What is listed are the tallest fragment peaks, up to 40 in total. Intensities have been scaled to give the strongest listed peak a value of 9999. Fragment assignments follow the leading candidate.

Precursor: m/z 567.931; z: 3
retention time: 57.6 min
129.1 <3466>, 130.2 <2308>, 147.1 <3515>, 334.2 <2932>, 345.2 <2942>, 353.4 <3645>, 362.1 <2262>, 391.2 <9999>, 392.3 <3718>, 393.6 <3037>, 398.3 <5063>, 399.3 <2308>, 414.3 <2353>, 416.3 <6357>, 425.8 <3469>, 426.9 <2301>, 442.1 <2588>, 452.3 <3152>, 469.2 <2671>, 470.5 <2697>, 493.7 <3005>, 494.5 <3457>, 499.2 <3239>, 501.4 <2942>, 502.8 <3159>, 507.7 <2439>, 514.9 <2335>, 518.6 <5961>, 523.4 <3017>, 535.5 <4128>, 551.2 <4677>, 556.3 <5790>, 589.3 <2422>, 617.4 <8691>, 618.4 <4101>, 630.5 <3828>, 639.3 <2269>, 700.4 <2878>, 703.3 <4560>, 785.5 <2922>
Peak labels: 147.1 [y1] | 345.2 [y3] | 442.1 [y7++] | 391.2 [b3] | 617.4 [b5] | 414.3 [y4-H3PO4] | 551.2 [y5-H3PO4] | 785.5 [y7-H3PO4] | 700.4 [b6-H2O] | 630.5 [b11-H3PO4++] | 589.3 [a5] | 129.1 [a1 or y1-H2O] | 535.5 [prec-H3PO4+++] | 392.3 [b3 isotope] | 618.4 [b5 isotope]
Suggested sequence: RYAPETTSFHS(ph)PTK
Reliability: high, 95%
Mods: phosphorylation on S11
Molecular formula: C72H109N20O26P
Matched intensity: 42%
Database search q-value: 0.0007
Taxon: Saccharomyces cerevisiae
Observed mass: 1700.771 Da
Stretches of unproven order: R1-A3, P4-E5, S8-S11, P12-T13

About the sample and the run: The sample analysed here came from Saccharomyces cerevisiae. Peptides were generated by digestion with trypsin. Spectra from Orbitrap Fusion Lumos. MS2 resolution: low (0.5 m/z tolerance).